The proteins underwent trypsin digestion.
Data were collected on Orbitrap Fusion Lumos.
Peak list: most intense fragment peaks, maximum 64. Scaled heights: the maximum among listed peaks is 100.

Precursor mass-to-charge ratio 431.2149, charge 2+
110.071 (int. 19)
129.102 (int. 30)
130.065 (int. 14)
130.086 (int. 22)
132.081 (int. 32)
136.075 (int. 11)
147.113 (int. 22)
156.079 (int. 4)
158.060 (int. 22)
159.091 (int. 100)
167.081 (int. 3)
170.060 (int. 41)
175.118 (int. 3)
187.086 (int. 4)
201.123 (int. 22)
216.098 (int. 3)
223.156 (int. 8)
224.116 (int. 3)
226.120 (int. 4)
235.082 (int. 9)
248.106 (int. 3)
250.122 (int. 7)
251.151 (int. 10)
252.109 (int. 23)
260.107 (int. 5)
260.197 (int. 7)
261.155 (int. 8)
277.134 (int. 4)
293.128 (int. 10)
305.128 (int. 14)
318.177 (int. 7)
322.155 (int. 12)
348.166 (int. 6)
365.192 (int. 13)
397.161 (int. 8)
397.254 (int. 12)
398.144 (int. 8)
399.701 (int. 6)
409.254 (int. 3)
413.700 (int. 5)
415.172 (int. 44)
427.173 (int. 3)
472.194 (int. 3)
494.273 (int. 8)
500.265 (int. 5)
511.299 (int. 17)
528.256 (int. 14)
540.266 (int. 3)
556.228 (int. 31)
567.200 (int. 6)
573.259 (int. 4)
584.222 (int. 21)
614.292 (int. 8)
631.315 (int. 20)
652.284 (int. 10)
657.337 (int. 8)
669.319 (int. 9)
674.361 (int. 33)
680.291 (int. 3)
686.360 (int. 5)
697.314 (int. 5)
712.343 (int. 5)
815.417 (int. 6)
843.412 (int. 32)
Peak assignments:
mz,ion
147.11,y1+ +K
252.11,b2+ +HN
415.17,b3+ +Y
472.19,b4+ +G
129.10,y1-H2O+
130.09,y1-NH3+
235.08,b2-NH3+
397.16,b3-H2O+
398.14,b3-NH3+
697.31,b6-H2O+
224.12,a2+
110.07,imm. H
136.08,imm. Y
Likeliest peptide: HNYGKDK (90%)
PTMs: none | Bond coverage: 4 of 6 | Order taken from the database: H1-N2, K5-D6